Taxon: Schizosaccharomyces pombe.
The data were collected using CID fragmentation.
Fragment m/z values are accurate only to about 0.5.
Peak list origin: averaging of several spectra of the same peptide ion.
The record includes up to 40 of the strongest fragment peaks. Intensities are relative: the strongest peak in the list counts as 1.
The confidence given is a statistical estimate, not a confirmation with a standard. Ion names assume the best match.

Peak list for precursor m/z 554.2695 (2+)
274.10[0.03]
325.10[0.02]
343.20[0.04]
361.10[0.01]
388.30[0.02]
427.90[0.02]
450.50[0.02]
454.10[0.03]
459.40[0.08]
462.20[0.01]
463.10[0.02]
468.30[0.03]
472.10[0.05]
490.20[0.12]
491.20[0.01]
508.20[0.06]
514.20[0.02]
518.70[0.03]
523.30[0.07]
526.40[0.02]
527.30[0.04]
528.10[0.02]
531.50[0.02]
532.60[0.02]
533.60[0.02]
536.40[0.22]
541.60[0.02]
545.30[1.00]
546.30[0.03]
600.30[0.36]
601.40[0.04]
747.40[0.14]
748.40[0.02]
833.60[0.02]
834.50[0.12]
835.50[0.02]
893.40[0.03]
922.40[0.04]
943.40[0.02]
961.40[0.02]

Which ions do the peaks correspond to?
b3 274.10
b4-H2O 343.20
y3 388.30
y8-H2O++ 459.40
y8++ 468.30
b5-H2O 490.20
b5-H2O isotope 491.20
b5 508.20
precursor-H2O++ 545.30
y5 600.30
y5 isotope 601.40
y6 747.40
y6 isotope 748.40
y7 834.50
y7 isotope 835.50
b9-H2O 943.40
b9 961.40

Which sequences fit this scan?
DGTSFPDLQK
Reliability: firm
Alternatives: none close

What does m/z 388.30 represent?
Identity of m/z 388.30: y3 - the last 3 residues (LQK), charge 1+.

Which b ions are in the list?
b3, b5 and b9.

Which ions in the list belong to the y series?
y3, y5, y6, y7 and y8.